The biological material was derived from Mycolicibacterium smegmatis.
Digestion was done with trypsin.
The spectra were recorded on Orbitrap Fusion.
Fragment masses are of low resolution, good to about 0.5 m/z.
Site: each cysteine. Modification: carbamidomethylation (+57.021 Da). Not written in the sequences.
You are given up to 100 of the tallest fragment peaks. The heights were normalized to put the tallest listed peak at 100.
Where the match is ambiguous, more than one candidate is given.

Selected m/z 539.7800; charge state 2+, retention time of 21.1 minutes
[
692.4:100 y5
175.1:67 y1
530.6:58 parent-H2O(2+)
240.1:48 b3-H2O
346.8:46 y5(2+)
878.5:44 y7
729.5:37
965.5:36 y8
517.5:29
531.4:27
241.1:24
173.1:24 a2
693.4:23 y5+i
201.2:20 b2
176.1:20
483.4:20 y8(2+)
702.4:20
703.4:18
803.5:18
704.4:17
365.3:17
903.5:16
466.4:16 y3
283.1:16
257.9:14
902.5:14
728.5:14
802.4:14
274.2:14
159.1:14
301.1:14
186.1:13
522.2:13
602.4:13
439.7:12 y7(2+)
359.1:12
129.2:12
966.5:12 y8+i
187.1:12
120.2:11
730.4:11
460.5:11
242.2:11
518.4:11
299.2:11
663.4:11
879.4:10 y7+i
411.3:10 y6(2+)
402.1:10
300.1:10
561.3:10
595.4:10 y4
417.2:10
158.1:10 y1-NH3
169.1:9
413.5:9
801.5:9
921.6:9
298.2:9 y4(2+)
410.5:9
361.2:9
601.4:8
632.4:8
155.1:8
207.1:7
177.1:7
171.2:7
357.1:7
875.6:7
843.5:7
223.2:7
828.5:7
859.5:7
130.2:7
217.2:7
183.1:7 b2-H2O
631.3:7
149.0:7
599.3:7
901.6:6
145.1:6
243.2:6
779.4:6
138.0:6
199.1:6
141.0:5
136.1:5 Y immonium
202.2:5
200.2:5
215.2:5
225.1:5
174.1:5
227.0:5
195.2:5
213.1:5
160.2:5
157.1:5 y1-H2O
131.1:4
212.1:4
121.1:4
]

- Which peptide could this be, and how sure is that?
  LSGEPEYKR (prob. 0.99)

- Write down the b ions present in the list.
  b2.

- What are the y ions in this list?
  y1, y3, y4, y5, y6, y7 and y8.